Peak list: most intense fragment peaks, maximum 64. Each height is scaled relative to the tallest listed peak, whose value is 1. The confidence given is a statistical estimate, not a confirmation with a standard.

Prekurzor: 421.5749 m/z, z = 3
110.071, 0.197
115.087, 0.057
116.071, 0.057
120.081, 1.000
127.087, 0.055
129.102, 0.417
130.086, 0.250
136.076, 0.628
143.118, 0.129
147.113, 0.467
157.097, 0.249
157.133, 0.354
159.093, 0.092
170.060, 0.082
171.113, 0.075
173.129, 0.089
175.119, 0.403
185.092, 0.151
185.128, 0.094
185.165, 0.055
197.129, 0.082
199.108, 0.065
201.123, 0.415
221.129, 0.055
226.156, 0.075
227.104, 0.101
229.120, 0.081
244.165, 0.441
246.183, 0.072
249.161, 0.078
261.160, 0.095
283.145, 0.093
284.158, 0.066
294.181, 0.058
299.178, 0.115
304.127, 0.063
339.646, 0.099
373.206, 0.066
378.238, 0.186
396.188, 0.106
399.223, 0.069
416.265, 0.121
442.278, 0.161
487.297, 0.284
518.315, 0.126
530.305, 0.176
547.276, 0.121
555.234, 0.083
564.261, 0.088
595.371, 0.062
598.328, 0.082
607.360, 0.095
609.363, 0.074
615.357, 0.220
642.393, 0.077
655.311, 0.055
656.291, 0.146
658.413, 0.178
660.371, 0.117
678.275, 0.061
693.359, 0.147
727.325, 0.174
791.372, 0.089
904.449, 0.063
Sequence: IPEDQHALLVK - 90%
Intensity explained: 16%; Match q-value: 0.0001; Protein match: E3 UFM1-protein ligase 1 (UFL1, O94874); Species: Homo sapiens; Observed mass: 1261.703 Da; Stretches of unproven order: I1-A7
Fragment ions: H immonium 110.071 | y1-H2O 129.102 | y1-NH3 130.086 | y1 147.113 | y2 246.183 | b7 2+ 396.188 | b7 791.372 | b8 904.449

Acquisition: Taxon: Homo sapiens. Experimental condition: strain: U2OS; material: cells; genotype: TMEM55B wild type-GFP expression (adenovirus); extract: GFP pull-down, gel band, chymotrypsin digest. Instrument: Orbitrap Fusion Lumos (fragmentation by HCD).